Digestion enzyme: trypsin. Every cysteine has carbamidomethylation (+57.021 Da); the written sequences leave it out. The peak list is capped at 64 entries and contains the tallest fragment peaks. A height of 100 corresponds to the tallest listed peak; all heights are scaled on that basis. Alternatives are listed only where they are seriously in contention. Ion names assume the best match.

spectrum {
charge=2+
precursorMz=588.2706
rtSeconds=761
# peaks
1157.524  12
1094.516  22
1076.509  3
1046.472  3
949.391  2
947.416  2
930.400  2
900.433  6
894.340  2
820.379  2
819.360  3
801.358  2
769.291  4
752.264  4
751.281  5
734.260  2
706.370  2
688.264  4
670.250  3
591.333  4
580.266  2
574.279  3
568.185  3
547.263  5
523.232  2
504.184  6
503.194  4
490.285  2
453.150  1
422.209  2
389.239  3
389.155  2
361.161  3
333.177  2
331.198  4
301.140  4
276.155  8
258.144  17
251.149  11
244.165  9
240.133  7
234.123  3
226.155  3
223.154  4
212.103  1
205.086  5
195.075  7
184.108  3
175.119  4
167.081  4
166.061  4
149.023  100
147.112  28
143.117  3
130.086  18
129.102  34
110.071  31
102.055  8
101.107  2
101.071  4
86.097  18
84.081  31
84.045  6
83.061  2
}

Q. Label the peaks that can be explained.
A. 147.112: y1 | 276.155: y2 | 389.239: y3 | 490.285: y4 | 591.333: y5 | 422.209: y7^2 | 900.433: y8 | 129.102: y1-H2O | 130.086: y1-NH3 | 258.144: y2-H2O | 212.103: b2-CH4SO | 453.150: b4-NH3 | 568.185: b5-NH3 | 769.291: b7-H2O | 101.071: a1 | 84.045: Imm-E-H2O | 84.081: Imm-K-NH3 | 86.097: Imm-L/I | 101.107: Imm-K | 102.055: Imm-E | 110.071: Imm-H

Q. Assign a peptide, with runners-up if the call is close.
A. QM(+15.99)GHDTTLEK
Confidence in the match: firm, 99%